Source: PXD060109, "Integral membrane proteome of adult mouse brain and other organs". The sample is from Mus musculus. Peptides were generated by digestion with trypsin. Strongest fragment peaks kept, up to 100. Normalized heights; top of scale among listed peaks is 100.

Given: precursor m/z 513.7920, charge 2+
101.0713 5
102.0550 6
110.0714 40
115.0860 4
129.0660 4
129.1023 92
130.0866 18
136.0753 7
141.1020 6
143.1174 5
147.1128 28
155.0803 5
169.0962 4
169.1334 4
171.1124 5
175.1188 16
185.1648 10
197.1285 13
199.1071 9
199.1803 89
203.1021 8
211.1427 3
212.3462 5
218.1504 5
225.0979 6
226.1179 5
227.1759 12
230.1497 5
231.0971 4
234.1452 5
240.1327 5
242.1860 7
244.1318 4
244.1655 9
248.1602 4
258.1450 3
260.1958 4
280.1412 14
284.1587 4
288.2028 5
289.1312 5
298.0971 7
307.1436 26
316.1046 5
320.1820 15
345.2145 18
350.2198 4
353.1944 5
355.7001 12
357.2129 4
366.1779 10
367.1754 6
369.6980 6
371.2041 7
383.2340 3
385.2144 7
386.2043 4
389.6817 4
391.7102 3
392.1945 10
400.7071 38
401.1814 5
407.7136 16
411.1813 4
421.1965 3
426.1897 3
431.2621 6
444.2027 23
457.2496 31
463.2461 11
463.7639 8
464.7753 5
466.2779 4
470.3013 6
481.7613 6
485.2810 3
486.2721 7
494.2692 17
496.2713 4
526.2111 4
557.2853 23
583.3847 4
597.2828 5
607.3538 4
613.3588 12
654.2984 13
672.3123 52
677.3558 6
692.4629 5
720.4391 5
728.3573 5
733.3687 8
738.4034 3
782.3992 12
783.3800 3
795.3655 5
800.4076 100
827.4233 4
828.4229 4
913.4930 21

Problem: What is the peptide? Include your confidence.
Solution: IIKDIHC[+57.0215]K (confidence 99%)

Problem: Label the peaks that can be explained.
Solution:
147.1128: y1+
307.1436: y2+
444.2027: y3+
557.2853: y4+
672.3123: y5+
800.4076: y6+
400.7071: y6++
913.4930: y7+
457.2496: y7++
227.1759: b2+
470.3013: b4+
583.3847: b5+
720.4391: b6+
129.1023: y1-H2O+
130.0866: y1-NH3+
289.1312: y2-H2O+
426.1897: y3-H2O+
654.2984: y5-H2O+
782.3992: y6-H2O+
783.3800: y6-NH3+
392.1945: y6-NH3++
199.1803: a2+
242.1860: int. IK
298.0971: int. HC[+57.0215]
357.2129: int. IKD
366.1779: int. DIH
411.1813: int. IHC[+57.0215]
494.2692: int. KDIH
526.2111: int. DIHC[+57.0215]
110.0714: Imm-H

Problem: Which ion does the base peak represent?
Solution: Peak at m/z 800.4076, assigned y6+: the last 6 residues (KDIHCK), charge 1+.